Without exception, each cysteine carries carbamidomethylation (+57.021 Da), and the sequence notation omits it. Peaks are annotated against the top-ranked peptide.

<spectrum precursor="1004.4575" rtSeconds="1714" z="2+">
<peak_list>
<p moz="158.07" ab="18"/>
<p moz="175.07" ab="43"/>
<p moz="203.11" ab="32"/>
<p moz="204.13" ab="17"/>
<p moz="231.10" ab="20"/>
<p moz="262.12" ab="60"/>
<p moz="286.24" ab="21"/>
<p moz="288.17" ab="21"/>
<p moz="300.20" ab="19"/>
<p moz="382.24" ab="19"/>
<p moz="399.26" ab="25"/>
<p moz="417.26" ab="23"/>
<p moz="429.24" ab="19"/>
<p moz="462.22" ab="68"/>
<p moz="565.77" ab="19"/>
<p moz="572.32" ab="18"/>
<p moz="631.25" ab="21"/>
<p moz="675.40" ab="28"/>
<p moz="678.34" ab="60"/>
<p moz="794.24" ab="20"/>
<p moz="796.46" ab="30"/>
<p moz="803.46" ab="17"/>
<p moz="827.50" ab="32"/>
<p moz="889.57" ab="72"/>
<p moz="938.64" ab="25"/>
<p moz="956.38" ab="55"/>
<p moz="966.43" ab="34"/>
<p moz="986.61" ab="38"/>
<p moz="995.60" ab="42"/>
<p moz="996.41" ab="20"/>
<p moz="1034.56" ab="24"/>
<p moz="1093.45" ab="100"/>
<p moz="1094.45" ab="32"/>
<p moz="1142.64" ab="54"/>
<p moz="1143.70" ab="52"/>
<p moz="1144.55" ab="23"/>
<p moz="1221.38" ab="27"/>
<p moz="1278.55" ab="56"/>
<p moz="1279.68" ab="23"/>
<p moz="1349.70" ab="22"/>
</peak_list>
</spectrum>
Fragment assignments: 175.07 (y1 +R) | 262.12 (y2 +S) | 462.22 (y4 +AE) | 678.34 (y6 +TD) | 956.38 (y8 +YD) | 1093.45 (y9 +H) | 1278.55 (y11 +GK) | 1349.70 (y12 +A) | 675.40 (y12²⁺) | 796.46 (y14²⁺ +LE) | 889.57 (y16²⁺ +GE) | 231.10 (b2 +MV) | 288.17 (b3 +G) | 417.26 (b4 +E) | 158.07 (y1-NH3) | 399.26 (b4-H2O) | 1034.56 (b10-H2O) | 203.11 (a2) | 995.60 (prec-H2O²⁺) | 1094.45 (y9 13C) | 1279.68 (y11 13C)
Assignment: MVGELEAGKHYDTDAESR, 99%
Modified residues: none; Bond coverage: 11 of 17; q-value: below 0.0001

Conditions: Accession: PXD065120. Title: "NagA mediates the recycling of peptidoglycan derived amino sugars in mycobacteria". Taxonomy: Mycolicibacterium smegmatis. Sample details: material: whole cells; medium: Middlebrook 7H9; time: mid-exponential phase (OD600 0.8); genotype: nagA deletion mutant. enzyme=trypsin. Data were collected on Orbitrap Fusion. MS2 resolution: low (0.5 m/z tolerance).